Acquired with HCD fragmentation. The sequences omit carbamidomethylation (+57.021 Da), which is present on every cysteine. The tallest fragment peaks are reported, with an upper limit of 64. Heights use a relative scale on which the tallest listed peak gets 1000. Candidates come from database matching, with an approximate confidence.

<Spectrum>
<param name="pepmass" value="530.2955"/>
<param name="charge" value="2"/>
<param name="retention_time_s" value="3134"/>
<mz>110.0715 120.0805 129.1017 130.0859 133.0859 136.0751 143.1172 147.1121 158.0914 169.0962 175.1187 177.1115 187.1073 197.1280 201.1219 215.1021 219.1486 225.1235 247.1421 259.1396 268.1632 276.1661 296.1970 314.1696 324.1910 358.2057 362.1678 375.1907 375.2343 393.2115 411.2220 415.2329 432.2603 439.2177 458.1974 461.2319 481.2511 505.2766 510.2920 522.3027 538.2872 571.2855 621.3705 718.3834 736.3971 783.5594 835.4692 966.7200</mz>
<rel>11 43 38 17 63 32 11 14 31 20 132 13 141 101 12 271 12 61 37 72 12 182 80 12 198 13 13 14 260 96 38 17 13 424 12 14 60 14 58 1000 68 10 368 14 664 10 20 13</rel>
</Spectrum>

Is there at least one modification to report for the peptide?
Yes. To report: cyclisation to pyroglutamate on the N-terminus.

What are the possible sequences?
(-17.03)-QLVDVFVTR
Confidence: high

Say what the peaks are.
522.3027 -> y4 | 736.3971 -> y6 | 439.2177 -> b4 | 621.3705 -> y5 | 215.1021 -> int. VD | 375.2343 -> y3 | 324.1910 -> b3 | 276.1661 -> y2 | 187.1073 -> int. VD-28 | 175.1187 -> y1 | 197.1280 -> a2 | 296.1970 -> a3 | 259.1396 -> y2-17 | 538.2872 -> b5 | 225.1235 -> b2 | 510.2920 -> a5 | 120.0805 -> immonium F | 411.2220 -> a4 | 247.1421 -> int. VF | 158.0914 -> y1-17 | 835.4692 -> y7 | 505.2766 -> y4-17 | 718.3834 -> y6-18 | 362.1678 -> int. DVF | 358.2057 -> y3-17 | 314.1696 -> int. VDV | 201.1219 -> int. VT | 219.1486 -> int. VF-28

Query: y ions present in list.
y1, y2, y3, y4, y5, y6 and y7.

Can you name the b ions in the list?
b2, b3, b4 and b5.

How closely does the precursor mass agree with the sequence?
From the calculated m/z, 530.2953, an error of +0.4 ppm follows.